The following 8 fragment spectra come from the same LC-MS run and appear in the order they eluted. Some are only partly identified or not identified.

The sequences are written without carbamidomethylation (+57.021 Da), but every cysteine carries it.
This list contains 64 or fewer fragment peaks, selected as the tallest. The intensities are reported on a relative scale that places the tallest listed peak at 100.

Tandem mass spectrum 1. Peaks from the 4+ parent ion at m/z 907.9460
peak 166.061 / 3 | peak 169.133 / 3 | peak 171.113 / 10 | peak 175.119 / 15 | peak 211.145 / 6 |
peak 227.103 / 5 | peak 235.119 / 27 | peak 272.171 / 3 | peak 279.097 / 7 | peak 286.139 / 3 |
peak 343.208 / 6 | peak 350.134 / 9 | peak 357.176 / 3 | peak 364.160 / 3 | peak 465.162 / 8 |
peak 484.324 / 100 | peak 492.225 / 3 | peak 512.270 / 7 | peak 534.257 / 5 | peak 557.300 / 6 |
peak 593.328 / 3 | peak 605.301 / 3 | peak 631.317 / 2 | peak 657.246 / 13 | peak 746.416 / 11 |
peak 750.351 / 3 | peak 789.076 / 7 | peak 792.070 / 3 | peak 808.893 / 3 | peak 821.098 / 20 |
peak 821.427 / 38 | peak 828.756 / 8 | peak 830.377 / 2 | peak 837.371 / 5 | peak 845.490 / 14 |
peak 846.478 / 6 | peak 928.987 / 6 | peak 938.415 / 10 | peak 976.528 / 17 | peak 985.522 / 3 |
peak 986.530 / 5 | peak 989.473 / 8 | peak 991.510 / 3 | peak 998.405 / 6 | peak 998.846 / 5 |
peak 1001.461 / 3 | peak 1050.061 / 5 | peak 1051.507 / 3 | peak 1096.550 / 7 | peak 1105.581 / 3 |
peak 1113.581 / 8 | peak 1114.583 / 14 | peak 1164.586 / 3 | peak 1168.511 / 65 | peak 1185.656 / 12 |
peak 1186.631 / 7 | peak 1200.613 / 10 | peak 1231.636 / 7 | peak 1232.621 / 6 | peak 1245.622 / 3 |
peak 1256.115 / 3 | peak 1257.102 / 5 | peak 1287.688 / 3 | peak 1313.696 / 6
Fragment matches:
m/z 175.119: y1
m/z 484.324: y4
m/z 746.416: y6
m/z 845.490: y7
m/z 976.528: y8
m/z 1113.581: y9
m/z 557.300: y9^2
m/z 1200.613: y10
m/z 1313.696: y11
m/z 928.987: y17^2
m/z 985.522: y18^2
m/z 821.098: y22^3
m/z 991.510: y27^3
m/z 171.113: b2
m/z 657.246: b6
m/z 1168.511: b11
m/z 830.377: b15^2
m/z 1096.550: y9-NH3
m/z 1105.581: y20-NH3^2
m/z 211.145: int PL
m/z 235.119: int PH
m/z 364.160: int PHE
m/z 512.270: int PVSLD
m/z 605.301: int PHEQL
m/z 821.427: y22^3+i
Candidate sequences: {"VAYDADPVSLDPHEQLSGGTLQLSHMVFDPLVR with a sodium ion in place of a proton (+21.982 Da); the site is not settled": "low, 40%", "something else": "low, 60%"}

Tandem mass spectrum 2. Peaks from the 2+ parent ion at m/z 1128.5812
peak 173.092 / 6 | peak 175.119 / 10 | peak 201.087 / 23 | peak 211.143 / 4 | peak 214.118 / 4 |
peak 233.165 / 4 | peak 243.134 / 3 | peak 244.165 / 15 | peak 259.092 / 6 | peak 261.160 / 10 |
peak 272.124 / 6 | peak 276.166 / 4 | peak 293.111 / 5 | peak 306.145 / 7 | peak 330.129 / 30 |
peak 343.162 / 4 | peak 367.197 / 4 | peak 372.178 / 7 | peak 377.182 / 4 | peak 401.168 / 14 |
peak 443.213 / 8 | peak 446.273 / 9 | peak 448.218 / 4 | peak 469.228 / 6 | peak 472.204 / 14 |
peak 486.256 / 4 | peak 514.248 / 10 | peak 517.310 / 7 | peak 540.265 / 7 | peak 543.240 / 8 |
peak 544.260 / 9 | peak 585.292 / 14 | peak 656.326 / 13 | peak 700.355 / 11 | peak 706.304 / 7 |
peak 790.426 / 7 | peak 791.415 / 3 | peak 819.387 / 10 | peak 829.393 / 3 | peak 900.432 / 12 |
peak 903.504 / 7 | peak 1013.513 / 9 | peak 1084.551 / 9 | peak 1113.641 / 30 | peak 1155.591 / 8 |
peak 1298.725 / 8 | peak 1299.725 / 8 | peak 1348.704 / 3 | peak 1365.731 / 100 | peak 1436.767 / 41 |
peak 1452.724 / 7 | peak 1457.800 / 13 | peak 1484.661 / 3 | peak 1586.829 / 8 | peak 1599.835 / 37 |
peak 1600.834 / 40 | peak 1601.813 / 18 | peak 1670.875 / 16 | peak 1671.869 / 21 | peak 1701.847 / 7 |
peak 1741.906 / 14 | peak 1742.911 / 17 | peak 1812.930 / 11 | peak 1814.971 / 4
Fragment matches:
m/z 175.119: y1
m/z 276.166: y2
m/z 544.260: y4
m/z 700.355: y6
m/z 829.393: y7
m/z 900.432: y8
m/z 1013.513: y9
m/z 1084.551: y10
m/z 1155.591: y11
m/z 1365.731: y13
m/z 1436.767: y14
m/z 1599.835: y15
m/z 1670.875: y16
m/z 1741.906: y17
m/z 1812.930: y18
m/z 201.087: b2
m/z 330.129: b3
m/z 443.213: b4
m/z 514.248: b5
m/z 585.292: b6
m/z 656.326: b7
m/z 819.387: b8
m/z 1348.704: y13-NH3
m/z 791.415: y15-H2O^2
m/z 173.092: a2
m/z 486.256: a5
m/z 211.143: int PL
m/z 214.118: int AAA
m/z 243.134: int EI
m/z 259.092: int EE
m/z 306.145: int AAY
m/z 372.178: int EEI
m/z 377.182: int AAAY
m/z 1600.834: y15+i
m/z 1671.869: y16+i
m/z 1742.911: y17+i
Candidate sequences: {"AEEIAAAYAPLAALAEGVHMTR picked at isotope +1": "high, 99%"}
PTMs: none
Residues the ladder does not order: A1-E2, P10-L11, G17-V18, H19-M20

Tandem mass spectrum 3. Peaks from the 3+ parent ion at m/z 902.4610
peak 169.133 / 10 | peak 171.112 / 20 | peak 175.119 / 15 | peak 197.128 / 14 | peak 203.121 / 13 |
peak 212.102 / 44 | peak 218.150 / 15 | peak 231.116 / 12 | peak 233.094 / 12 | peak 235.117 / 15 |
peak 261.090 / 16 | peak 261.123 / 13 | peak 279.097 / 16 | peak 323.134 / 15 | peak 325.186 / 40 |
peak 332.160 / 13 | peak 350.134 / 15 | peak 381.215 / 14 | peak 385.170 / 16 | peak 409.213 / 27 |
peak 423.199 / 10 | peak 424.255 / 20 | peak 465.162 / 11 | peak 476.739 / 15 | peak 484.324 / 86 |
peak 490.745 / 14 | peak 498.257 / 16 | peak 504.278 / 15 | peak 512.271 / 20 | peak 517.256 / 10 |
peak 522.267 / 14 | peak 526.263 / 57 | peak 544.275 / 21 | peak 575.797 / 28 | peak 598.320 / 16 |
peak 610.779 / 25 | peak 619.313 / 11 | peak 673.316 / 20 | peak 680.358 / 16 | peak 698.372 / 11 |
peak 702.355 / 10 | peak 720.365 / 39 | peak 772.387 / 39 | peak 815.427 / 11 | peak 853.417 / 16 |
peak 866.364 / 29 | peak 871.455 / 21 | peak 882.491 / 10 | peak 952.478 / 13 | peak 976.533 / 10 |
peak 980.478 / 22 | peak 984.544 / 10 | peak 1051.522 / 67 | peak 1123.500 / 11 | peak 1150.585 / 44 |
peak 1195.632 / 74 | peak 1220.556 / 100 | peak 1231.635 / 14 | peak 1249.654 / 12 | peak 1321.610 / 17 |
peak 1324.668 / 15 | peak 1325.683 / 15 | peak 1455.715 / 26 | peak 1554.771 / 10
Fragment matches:
m/z 218.150: y2
m/z 381.215: y3
m/z 544.275: y4
m/z 673.316: y5
m/z 772.387: y6
m/z 871.455: y7
m/z 984.544: y8
m/z 1195.632: y10
m/z 598.320: y10^2
m/z 1324.668: y11
m/z 1455.715: y12
m/z 1554.771: y13
m/z 720.365: b7
m/z 409.213: b8^2
m/z 980.478: b9
m/z 490.745: b9^2
m/z 1051.522: b10
m/z 526.263: b10^2
m/z 1150.585: b11
m/z 575.797: b11^2
m/z 1249.654: b12
m/z 702.355: b7-H2O
m/z 517.256: b10-H2O^2
m/z 1231.635: b12-H2O
m/z 171.112: a2
m/z 169.133: int VP-CO
m/z 197.128: int VP
m/z 203.121: int VM-CO
m/z 212.102: int PN
m/z 231.116: int VM
m/z 233.094: int ME-CO
m/z 235.117: int PH
m/z 261.090: int ME
m/z 261.123: int PY
m/z 325.186: int PNL
m/z 332.160: int PYA
m/z 423.199: int HLGD
m/z 424.255: int PNLV
Candidate sequences: {"TPHLGDVPYAVVMEPNLVVEYYAK picked at isotope +1": "high, 99%"}
PTMs: none
Residues the ladder does not order: T1-V7, P15-N16, A23-K24

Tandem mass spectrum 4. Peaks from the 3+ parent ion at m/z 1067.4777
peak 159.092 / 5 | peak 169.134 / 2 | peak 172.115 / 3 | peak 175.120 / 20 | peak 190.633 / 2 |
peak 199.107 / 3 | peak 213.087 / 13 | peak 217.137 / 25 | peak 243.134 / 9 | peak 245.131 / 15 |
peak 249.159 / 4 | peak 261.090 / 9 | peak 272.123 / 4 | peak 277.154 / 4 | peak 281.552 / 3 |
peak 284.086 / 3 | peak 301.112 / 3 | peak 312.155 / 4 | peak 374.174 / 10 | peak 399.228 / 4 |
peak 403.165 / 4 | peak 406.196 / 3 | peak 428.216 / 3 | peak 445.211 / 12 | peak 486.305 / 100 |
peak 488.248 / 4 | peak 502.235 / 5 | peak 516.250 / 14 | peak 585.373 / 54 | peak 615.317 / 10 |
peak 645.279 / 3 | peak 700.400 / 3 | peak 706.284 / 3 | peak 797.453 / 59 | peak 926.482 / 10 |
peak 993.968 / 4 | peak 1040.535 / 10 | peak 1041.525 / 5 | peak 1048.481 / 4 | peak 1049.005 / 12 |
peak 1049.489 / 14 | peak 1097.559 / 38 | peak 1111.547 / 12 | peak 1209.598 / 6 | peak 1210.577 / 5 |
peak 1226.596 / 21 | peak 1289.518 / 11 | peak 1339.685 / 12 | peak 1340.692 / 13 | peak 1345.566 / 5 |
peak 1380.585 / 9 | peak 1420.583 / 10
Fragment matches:
m/z 175.120: y1
m/z 486.305: y4
m/z 585.373: y5
m/z 700.400: y6
m/z 797.453: y7
m/z 399.228: y7^2
m/z 1040.535: y9
m/z 1097.559: y10
m/z 1226.596: y11
m/z 1339.685: y12
m/z 1048.481: y18^2
m/z 245.131: b2
m/z 374.174: b3
m/z 445.211: b4
m/z 516.250: b5
m/z 615.317: b6
m/z 1289.518: b12
m/z 217.137: a2
m/z 199.107: int PT
m/z 213.087: int PD
m/z 243.134: int IE
m/z 249.159: int YL-CO
m/z 272.123: int EAA
m/z 277.154: int YL
m/z 301.112: int EGN
m/z 312.155: int PDV
m/z 406.196: int EYL
m/z 1340.692: y12+i
Candidate sequences: {"MIEAAVEEDDDAMM(+15.99)EYLEGNEPDVPTLR picked at isotope +2": "medium, 70%", "MIEAAVEEDDDAM(+15.99)MEYLEGNEPDVPTLR picked at isotope +2": "very low, 20%"}
Localization is not certain.

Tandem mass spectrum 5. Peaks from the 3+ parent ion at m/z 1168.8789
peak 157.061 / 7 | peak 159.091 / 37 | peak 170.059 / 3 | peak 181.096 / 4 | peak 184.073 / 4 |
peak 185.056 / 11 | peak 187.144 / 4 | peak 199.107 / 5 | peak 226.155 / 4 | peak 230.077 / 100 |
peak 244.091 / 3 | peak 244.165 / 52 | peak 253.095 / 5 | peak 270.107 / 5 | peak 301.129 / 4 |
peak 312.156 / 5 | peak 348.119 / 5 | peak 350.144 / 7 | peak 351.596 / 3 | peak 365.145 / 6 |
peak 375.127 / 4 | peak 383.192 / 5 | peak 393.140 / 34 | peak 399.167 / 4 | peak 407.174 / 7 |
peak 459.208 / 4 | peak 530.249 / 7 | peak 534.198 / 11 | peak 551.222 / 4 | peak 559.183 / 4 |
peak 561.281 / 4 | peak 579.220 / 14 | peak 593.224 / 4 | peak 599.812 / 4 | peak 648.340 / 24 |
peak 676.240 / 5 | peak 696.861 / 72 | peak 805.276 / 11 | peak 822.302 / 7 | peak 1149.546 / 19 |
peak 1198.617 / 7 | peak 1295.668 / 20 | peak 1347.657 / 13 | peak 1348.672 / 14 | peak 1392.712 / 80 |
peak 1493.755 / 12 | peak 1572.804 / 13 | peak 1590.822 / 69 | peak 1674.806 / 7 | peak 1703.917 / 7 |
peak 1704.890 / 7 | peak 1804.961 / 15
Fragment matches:
m/z 244.165: y2
m/z 1198.617: y10
m/z 599.812: y10^2
m/z 1295.668: y11
m/z 648.340: y11^2
m/z 1392.712: y12
m/z 696.861: y12^2
m/z 1493.755: y13
m/z 1590.822: y14
m/z 1703.917: y15
m/z 1804.961: y16
m/z 230.077: b2
m/z 393.140: b3
m/z 579.220: b4
m/z 822.302: b6
m/z 226.155: y2-H2O
m/z 1572.804: y14-H2O
m/z 375.127: b3-H2O
m/z 676.240: b5-NH3
m/z 805.276: b6-NH3
m/z 365.145: a3
m/z 551.222: a4
m/z 181.096: int PT-H2O
m/z 199.107: int PT
m/z 244.091: int NE
m/z 301.129: int WN
m/z 459.208: int DTLE
m/z 159.091: Imm-W
Candidate sequences: {"NN(+0.98)YWNEYADTLEWTLPTPPPEHTFETLPK": "low, 60%", "N(+0.98)NYWNEYADTLEWTLPTPPPEHTFETLPK": "very low, 25%"}
Localization is not certain.

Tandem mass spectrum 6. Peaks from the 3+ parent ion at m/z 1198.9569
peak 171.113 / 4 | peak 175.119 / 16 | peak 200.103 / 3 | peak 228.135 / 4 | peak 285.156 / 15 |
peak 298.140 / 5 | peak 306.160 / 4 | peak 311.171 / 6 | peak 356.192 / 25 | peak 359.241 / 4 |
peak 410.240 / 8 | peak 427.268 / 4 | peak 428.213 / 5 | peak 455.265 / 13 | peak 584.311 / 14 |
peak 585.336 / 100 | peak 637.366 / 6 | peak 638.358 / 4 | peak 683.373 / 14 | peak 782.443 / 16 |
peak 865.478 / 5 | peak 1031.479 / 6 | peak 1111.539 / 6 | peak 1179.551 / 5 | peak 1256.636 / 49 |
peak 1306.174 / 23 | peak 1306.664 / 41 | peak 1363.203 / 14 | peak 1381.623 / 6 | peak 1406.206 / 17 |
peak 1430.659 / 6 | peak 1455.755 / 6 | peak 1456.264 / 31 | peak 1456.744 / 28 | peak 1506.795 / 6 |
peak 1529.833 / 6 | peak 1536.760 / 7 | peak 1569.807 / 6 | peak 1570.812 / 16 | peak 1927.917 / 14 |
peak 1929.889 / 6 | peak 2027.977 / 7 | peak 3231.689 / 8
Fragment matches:
m/z 175.119: y1
m/z 359.241: y3
m/z 585.336: y5
m/z 1031.479: y9
m/z 1256.636: y22^2
m/z 1306.174: y23^2
m/z 1406.206: y25^2
m/z 1455.755: y26^2
m/z 1569.807: y28^2
m/z 285.156: b3
m/z 356.192: b4
m/z 455.265: b5
m/z 584.311: b6
m/z 683.373: b7
m/z 782.443: b8
m/z 427.268: a5
m/z 171.113: int AV
m/z 200.103: int QA
m/z 228.135: int VQ
m/z 298.140: int PEA
m/z 428.213: int QAVE
m/z 1306.664: y23^2+i
m/z 1456.264: y26^2+i
Candidate sequences: {"GVQAVEVVSIVPPERPETVLLSDFAEMDPEAIR picked at isotope +2": "fairly high, 90%"}
PTMs: none
Residues the ladder does not order: G1-Q3, S9-I10, P12-F24, A25-D28, P29-E30, A31-I32

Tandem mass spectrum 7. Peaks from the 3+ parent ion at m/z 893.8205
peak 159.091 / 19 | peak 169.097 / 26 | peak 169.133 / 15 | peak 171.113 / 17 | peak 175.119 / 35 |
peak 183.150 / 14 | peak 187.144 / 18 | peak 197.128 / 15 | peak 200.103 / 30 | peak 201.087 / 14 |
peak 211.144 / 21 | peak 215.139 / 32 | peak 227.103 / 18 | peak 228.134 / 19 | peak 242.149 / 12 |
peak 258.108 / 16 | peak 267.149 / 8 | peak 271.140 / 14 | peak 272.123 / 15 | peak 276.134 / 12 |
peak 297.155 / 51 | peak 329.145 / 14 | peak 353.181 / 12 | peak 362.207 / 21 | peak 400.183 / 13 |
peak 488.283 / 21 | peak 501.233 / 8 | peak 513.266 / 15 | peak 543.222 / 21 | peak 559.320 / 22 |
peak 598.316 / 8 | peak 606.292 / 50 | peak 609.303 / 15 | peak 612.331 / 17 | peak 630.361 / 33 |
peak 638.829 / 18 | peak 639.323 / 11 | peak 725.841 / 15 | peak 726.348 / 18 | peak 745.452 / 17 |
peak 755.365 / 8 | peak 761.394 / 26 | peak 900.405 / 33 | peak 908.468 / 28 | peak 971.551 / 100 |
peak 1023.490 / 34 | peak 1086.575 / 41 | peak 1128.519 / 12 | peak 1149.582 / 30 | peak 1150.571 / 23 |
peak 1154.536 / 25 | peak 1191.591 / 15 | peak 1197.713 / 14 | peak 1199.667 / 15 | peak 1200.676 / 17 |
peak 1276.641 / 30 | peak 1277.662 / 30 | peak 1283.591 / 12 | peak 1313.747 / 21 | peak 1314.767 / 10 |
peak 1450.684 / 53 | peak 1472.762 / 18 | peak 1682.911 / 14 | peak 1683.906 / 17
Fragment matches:
m/z 175.119: y1
m/z 745.452: y7
m/z 971.551: y9
m/z 1086.575: y10
m/z 1199.667: y11
m/z 200.103: b2
m/z 329.145: b3
m/z 400.183: b4
m/z 513.266: b5
m/z 612.331: b6
m/z 242.149: int GAL
m/z 1200.676: y11+i
Candidate sequences: {"AQEALVELQQQGALLDPESVIASLR picked at isotope +1": "fairly high, 85%", "something else": "very low, 15%"}
PTMs: none
Residues the ladder does not order: A1-Q2, E7-L14, P17-E18, S19-L24

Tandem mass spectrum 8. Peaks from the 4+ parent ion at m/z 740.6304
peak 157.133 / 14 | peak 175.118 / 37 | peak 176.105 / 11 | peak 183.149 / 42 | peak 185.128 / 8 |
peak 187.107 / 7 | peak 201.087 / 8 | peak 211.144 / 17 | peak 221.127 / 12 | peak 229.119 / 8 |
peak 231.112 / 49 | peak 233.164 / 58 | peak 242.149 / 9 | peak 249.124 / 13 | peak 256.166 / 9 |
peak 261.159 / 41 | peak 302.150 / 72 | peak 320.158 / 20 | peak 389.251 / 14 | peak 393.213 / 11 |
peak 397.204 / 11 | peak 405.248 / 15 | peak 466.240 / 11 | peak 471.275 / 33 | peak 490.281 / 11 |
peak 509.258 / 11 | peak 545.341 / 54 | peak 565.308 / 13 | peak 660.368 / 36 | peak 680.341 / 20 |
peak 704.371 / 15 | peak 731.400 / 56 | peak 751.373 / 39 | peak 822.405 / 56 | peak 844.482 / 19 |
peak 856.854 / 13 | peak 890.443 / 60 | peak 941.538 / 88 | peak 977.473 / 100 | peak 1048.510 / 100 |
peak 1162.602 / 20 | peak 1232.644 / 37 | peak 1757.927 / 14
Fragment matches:
m/z 175.118: y1
m/z 389.251: y3
m/z 545.341: y5
m/z 660.368: y6
m/z 731.400: y7
m/z 844.482: y8
m/z 941.538: y9
m/z 471.275: y9^2
m/z 261.159: b2
m/z 233.164: a2
m/z 397.204: int PLAD
Candidate sequences: {"IFVDSVDTTLDHIGELMMPLADGVITR picked at isotope +1": "fairly high, 90%"}
PTMs: none
Residues the ladder does not order: I1-F2, V3-M18, G23-V24, I25-T26

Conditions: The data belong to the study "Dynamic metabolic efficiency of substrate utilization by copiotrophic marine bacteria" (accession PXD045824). The study covers Alteromonas macleodii and Ruegeria pomeroyi DSS-3. Conditions of this sample: strain: DSS-3; material: cells; medium: acetate. Proteolysis was carried out with trypsin. The peptides were measured on Orbitrap Fusion.